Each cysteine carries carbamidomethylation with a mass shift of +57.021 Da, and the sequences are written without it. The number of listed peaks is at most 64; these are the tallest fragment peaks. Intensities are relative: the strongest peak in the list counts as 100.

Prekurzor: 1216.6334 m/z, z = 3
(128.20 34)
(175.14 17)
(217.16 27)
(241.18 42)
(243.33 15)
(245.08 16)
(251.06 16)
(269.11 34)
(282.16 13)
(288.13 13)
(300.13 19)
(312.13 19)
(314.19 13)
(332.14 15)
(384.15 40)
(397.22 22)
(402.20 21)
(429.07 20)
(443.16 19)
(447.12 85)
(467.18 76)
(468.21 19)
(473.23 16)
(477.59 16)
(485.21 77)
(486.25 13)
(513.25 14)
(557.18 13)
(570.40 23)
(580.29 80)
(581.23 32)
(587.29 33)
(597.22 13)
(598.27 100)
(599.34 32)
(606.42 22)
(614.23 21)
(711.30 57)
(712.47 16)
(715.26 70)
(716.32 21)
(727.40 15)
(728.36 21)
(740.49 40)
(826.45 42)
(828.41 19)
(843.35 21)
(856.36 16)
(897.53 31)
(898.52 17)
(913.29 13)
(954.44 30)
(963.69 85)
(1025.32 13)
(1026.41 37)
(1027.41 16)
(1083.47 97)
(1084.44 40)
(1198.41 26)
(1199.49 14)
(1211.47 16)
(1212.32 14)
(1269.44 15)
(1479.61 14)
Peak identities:
175.14 → y1
288.13 → y2
402.20 → y3
473.23 → y4
587.29 → y5
715.26 → y6
828.41 → y7
1026.41 → y9
1083.47 → y10
1198.41 → y11
1269.44 → y12
1479.61 → y14
740.49 → y14++
963.69 → y18++
269.11 → b2
384.15 → b3
485.21 → b4
598.27 → b5
711.30 → b6
826.45 → b7
897.53 → b8
954.44 → b9
1025.32 → b10
1211.47 → b12
606.42 → b12++
727.40 → b14++
251.06 → b2-H2O
467.18 → b4-H2O
580.29 → b5-H2O
128.20 → a1
241.18 → a2
468.21 → b4-H2O iso1
486.25 → b4 iso1
581.23 → b5-H2O iso1
599.34 → b5 iso1
712.47 → b6 iso1
716.32 → y6 iso1
898.52 → b8 iso1
1027.41 → y9 iso1
1084.44 → y10 iso1
1199.49 → y11 iso1
1212.32 → b12 iso1
Putative IDs:
- (ac)-IIDTLIDAGADALELGVPFSDPLADGPTIQNANLR - 90%
Modifications: acetylation on the N-terminus
Elemental formula: C161H259N41O55
Explained intensity: 76%
Cleavages seen: 24 of 34
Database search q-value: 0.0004
Precursor neutral mass: 3646.878 Da

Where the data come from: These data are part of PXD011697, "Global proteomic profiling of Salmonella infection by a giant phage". Derived from Salmonella phage SPN3US. Recorded for this sample: material: cells; medium: M9CA medium with glucose. Proteolysis was carried out with trypsin. Acquisition was done on Orbitrap Fusion Lumos. MS2 resolution: low (0.5 m/z tolerance).